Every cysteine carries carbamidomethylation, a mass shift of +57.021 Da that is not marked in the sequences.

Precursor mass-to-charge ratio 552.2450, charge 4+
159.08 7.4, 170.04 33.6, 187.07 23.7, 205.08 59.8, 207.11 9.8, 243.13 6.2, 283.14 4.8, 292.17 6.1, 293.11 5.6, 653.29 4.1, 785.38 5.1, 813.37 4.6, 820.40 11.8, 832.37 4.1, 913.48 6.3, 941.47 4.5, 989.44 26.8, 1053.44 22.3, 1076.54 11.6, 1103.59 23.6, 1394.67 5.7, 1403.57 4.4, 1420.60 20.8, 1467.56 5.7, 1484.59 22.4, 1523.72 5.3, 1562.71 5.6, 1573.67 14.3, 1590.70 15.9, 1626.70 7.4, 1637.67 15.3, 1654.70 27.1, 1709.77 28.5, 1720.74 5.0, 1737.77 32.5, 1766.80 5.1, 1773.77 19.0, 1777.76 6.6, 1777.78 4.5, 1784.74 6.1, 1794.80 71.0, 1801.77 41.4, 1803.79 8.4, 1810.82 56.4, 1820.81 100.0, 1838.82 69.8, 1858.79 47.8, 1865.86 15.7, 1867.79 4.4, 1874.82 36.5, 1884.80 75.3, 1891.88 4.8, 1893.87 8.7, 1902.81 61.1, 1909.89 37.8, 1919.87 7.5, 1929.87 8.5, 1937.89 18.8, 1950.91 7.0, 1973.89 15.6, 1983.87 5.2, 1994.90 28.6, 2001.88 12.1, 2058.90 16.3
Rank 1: GRCGGRM[Oxidation]FDCRDVAFTVGE - good, 90%
Chemical formula: C89H140N30O30S3
Monoisotopic mass: 2204.9514 Da
Backbone bonds with an ion: 7 of 18
Protein: Peptidyl-prolyl cis-trans isomerase FKBP5 (FKBP5, Q13451)
Residues: 174-192
Observed mass: 2204.951 Da
Order taken from the database: G1-D9, C10-D12, V13-A14
Identified fragments: y(2) = 205.08 | b(9) = 1053.44 | b(12) = 1484.59 | b(14) = 1654.70 | b(15) = 1801.77 | b(16) = 1902.81 | b(17) = 2001.88 | b(18) = 2058.90 | y(2)-H2O = 187.07 | b(9)-CH4SO = 989.44 | b(12)-CH4SO = 1420.60 | b(12)-NH3 = 1467.56 | b(14)-CH4SO = 1590.70 | b(14)-NH3 = 1637.67 | b(15)-CH4SO = 1737.77 | b(15)-NH3 = 1784.74 | b(16)-CH4SO = 1838.82 | b(16)-H2O = 1884.80 | b(17)-CH4SO = 1937.89 | b(17)-H2O = 1983.87 | b(18)-CH4SO = 1994.90 | a(14) = 1626.70 | a(15) = 1773.77 | a(16) = 1874.82 | a(17) = 1973.89

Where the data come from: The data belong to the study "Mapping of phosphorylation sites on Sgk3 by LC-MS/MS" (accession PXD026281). The sample under study is from Homo sapiens. Proteolysis: Glu-C. Acquired on Q Exactive. The peak lists were processed by MaxQuant, which moves fragments of known charge to their 1+ m/z.